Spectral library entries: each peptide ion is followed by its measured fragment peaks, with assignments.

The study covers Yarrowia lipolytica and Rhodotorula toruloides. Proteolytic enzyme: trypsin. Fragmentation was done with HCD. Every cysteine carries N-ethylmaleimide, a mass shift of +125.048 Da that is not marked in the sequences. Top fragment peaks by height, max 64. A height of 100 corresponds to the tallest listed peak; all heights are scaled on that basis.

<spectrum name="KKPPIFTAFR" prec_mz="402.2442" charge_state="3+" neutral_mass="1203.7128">
<x>323.9077 323.9454 341.9182 641.3391 494.2711 228.9280 120.0802 260.1862 305.8971 393.2237 175.1184 275.9235 305.9343 246.9386 268.6993 383.9111 465.7632 203.6438 245.9307 129.1018 182.1284 704.3834 342.2323 277.1783 212.1388 655.3505 159.0915 593.2906 322.1878 390.5660 351.2032 308.1961 305.1614 411.2458 263.9048 263.9413 623.3294 331.1243 136.0751 598.3271 312.1731 564.3868 290.9107 297.1498 293.9355</x>
<I>100.0 17.3 16.4 15.5 14.5 12.8 8.5 8.3 7.0 6.4 5.4 5.1 5.0 4.9 4.8 4.2 3.3 3.1 3.0 2.7 2.4 2.2 2.2 2.1 2.1 2.0 2.0 1.9 1.6 1.6 1.6 1.5 1.5 1.4 1.3 1.3 1.3 1.2 1.2 1.2 1.2 1.2 1.1 1.1 1.0</I>
<label>"" "" "" "y5" "y4" "" "imm(F)" "" "" "y3" "y1" "" "" "" "" "" "y8-H2O²⁺" "" "" "b2²⁺" "" "" "" "" "" "" "" "" "y2" "" "" "int(PPI)" "y2-NH3" "" "" "" "y5-H2O" "" "" "" "" "b5" "" "" ""</label>
</spectrum>
Assignment confidence: 99%

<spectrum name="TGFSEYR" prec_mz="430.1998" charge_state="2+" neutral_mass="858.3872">
<x>632.3236 199.1792 554.2558 120.0796 701.3237 758.3445 745.4070 338.1809 369.8025 159.0752 614.3132 131.0804 387.1501 467.2237 369.1392 227.1739 503.2809 367.8037 351.7956 175.1178 246.1802 369.9029 421.1944 351.1652 177.1010 374.2379 147.1115 354.8153 336.8036 486.2172 370.6710 321.1542 357.2122 129.1009 306.1433 373.2068 207.1117 235.1066 241.0806 352.8147 615.3065 485.2705 349.7958 243.1329 500.2330 740.3401 356.2268 288.1322 261.1214 536.2448 683.3093 130.0852 258.1072 199.2020 136.0750 228.1328 351.8943 339.7905 240.0966 113.0704 334.8065 537.2311 205.0967 745.5588</x>
<I>100.0 74.8 73.7 55.3 50.5 46.2 27.6 22.9 22.0 21.2 15.7 15.3 12.9 11.9 11.7 11.7 9.5 7.9 7.5 6.6 6.3 6.2 5.8 5.7 5.4 5.3 5.1 4.8 4.7 3.7 3.7 3.6 3.5 3.3 3.3 3.2 3.2 3.2 3.1 3.0 2.9 2.9 2.7 2.5 2.5 2.4 2.4 2.3 2.3 2.2 2.2 2.1 2.0 1.8 1.8 1.8 1.8 1.8 1.7 1.6 1.6 1.5 1.5 1.5</I>
<label>"" "" "y4" "imm(F)" "y5" "y6" "" "y2" "" "b2" "" "a2" "" "y3" "" "" "" "" "" "y1" "" "" "precursor-H2O²⁺" "y5²⁺" "int(GF-CO)" "" "" "" "" "" "y6-H2O²⁺" "y2-NH3" "" "" "b3" "" "int(FS-CO)" "int(FS)" "" "" "" "" "" "" "" "y6-H2O" "" "b3-H2O" "" "y4-H2O" "y5-H2O" "" "" "" "imm(Y)" "" "" "" "" "" "" "y4-NH3" "int(GF)" ""</label>
</spectrum>
Assignment confidence: 99%

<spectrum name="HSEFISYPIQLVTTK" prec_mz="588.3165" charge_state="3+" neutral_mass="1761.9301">
<x>899.5530 136.0750 450.2807 683.3135 548.2330 689.4172 701.3235 864.3864 289.2051 288.2022 846.3750 802.5010 501.2093 183.1485 614.2924 561.3599 339.2020 672.3920 448.2755 349.2073 531.8141 531.2394 423.6914 211.1432 836.3912 342.1605 571.2914 120.0801 452.2857 225.0972 1149.6426 110.0706 1062.6058 351.1660 147.1121 354.1391 539.2280 467.2554 551.3557 570.3066 175.1183 248.1594 671.4070 714.0571 223.1068 818.3842 665.3004 481.2224 560.2622 414.2303 129.1015 762.4471 336.2080 733.2939 187.1434 242.1490 119.0484 233.1273 828.3629 915.4677 1074.5134 586.3027 441.7683 787.3888</x>
<I>100.0 91.5 88.7 76.0 56.8 51.3 40.4 40.2 32.7 30.7 29.2 22.6 22.2 21.9 19.6 19.6 14.4 12.1 11.0 10.9 10.8 10.0 9.6 9.4 9.1 8.6 8.5 8.3 8.0 7.4 7.3 7.1 6.8 6.2 6.2 6.2 6.1 6.0 5.8 5.7 5.5 5.4 5.3 4.9 4.5 4.2 4.2 4.1 4.0 3.9 3.9 3.8 3.8 3.8 3.7 3.6 3.5 3.5 3.4 3.3 3.3 3.3 3.2 3.0</I>
<label>"y8" "imm(Y)" "y8²⁺" "b6-H2O" "" "y6" "b6" "b7" "" "" "b7-H2O" "y7" "b4" "int(PI-CO)" "b5" "y5" "int(PIQ)" "y6-NH3" "y4" "y3" "y9²⁺" "" "b7-H2O²⁺" "int(PI)" "a7" "b6-H2O²⁺" "" "imm(F)" "int(PIQL)" "b2" "y10" "imm(H)" "y9" "b6²⁺" "y1" "b3" "" "" "int(PIQLV)" "" "" "y2" "y6-H2O" "" "" "" "" "b8²⁺" "" "" "y1-H2O" "" "y6-H2O²⁺" "" "" "int(IQ)" "" "" "" "" "b9" "" "y8-NH3²⁺" ""</label>
</spectrum>
Assignment confidence: 99%